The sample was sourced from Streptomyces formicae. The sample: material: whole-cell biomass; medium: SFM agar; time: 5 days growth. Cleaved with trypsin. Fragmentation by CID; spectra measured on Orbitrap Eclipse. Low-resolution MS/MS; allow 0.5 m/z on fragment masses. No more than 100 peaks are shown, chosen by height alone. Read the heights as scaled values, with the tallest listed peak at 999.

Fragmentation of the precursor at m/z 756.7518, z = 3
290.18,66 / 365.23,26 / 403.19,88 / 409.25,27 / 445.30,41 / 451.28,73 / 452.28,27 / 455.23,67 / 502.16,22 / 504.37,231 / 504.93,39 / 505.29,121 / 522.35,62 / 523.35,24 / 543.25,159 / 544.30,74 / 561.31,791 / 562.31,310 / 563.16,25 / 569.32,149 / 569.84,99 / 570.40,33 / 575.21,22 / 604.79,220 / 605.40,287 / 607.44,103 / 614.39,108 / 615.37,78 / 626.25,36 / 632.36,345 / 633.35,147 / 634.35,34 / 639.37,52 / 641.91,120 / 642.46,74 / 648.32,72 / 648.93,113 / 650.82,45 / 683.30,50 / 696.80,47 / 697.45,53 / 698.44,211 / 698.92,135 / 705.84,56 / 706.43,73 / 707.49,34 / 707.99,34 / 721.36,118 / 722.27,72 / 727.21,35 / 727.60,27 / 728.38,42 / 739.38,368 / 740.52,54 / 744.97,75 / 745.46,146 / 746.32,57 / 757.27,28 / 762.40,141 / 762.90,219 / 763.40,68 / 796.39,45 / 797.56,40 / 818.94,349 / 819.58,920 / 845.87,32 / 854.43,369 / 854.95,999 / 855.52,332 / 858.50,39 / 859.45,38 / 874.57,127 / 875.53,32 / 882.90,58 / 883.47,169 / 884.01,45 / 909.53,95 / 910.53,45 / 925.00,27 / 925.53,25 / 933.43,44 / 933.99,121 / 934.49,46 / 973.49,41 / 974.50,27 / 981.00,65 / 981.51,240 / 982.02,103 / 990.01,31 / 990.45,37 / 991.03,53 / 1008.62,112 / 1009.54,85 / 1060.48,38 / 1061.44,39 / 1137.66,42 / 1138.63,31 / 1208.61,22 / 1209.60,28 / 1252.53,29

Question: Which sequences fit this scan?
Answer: [TMTpro]-GSLSFLVEASDLLAGTLDR (confidence 0.99)

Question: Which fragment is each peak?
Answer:
y2 290.18
y3 403.19
y4 504.37
y5-18 543.25
y5 561.31
b8(2+) 569.32
b9(2+) 604.79
y6-18 614.39
y6 632.36
y6 M+1 633.35
y7 745.46
y7 M+1 746.32
b12(2+) 762.90
b5 796.39
b13(2+) 818.94
b14(2+) 854.95
y8 858.50
b15(2+) 883.47
b6 909.53
b16(2+) 933.99
y9 973.49
y9 M+1 974.50
b7 1008.62
b7 M+1 1009.54
y10 1060.48
b8 1137.66
b8 M+1 1138.63
b9 1208.61

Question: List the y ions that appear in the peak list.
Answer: y2, y3, y4, y5, y6, y7, y8, y9 and y10.

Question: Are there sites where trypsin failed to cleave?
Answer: Missed sites: 0.